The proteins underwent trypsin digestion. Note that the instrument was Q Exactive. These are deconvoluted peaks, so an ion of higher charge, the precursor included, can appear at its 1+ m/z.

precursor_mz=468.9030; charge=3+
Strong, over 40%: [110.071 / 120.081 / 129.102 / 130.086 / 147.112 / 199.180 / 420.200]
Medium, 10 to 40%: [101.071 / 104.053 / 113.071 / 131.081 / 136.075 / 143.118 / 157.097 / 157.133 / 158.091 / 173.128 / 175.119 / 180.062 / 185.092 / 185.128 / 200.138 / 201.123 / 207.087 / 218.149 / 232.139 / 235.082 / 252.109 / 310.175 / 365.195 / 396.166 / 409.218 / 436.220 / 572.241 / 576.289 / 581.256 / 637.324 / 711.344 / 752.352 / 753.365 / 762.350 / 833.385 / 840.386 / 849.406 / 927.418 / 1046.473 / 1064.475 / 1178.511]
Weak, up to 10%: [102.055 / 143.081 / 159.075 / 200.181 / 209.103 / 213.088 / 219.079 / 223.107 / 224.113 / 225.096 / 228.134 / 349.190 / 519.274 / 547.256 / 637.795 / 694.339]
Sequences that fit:
  IINHSEFQSMAK, 99%
Chemical formula: C61H97N17O19S
Theoretical neutral mass: 1403.6867 Da
Share of listed intensity explained: 62%
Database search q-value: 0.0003
Precursor neutral mass: 1403.687 Da
Annotated peaks: 101.071 (immonium Q), 102.055 (immonium E), 104.053 (immonium M), 110.071 (immonium H), 120.081 (immonium F), 129.102 (y1-H2O), 130.086 (y1-NH3), 147.112 (y1), 199.180 (a2), 200.138 (y2-H2O), 200.181 (a2 13C), 201.123 (y2-NH3), 207.087 (internal-HS-H2O), 218.149 (y2), 219.079 (internal-SM), 224.113 (internal-NH-CO), 225.096 (internal-HS), 228.134 (internal-IN), 252.109 (internal-NH), 349.190 (y3), 436.220 (y4), 547.256 (y5-NH3), 581.256 (y10-NH3 2+), 637.795 (y11-NH3 2+), 694.339 (b6), 711.344 (y6), 840.386 (y7), 927.418 (y8), 1046.473 (y9-H2O), 1064.475 (y9), 1178.511 (y10)